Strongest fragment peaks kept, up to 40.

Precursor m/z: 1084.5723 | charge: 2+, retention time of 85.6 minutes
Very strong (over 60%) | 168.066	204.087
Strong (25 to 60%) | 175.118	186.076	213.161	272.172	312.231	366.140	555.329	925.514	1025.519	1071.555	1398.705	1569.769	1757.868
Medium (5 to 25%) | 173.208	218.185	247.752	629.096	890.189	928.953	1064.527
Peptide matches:
1. VLVVGMGNSGTDIAVEASHLAK (fairly confident, 90%)
Precursor mass error: -0.3 ppm | Intensity explained: 38% | Backbone bonds with an ion: 7 of 21 | From protein: Flavin-containing monooxygenase 1 (Fmo1, P50285) | Taxon: Mus musculus | Precursor neutral mass: 2167.130 Da
Annotation:
- y5, 555.329
- y9, 925.514
- y14, 1398.705
- y16, 1569.769
- y18, 1757.868
- y19^2+, 928.953
- b2, 213.161
- b3, 312.231

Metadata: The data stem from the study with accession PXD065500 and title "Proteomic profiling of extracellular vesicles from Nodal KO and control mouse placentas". The sample comes from Mus musculus. Recorded for this sample: material: placental extracellular vesicles; time: embryonic day 10.5; extract: size exclusion chromatography EVs, gel band. The digest was prepared with trypsin. Mass spectrometer used: Orbitrap Fusion.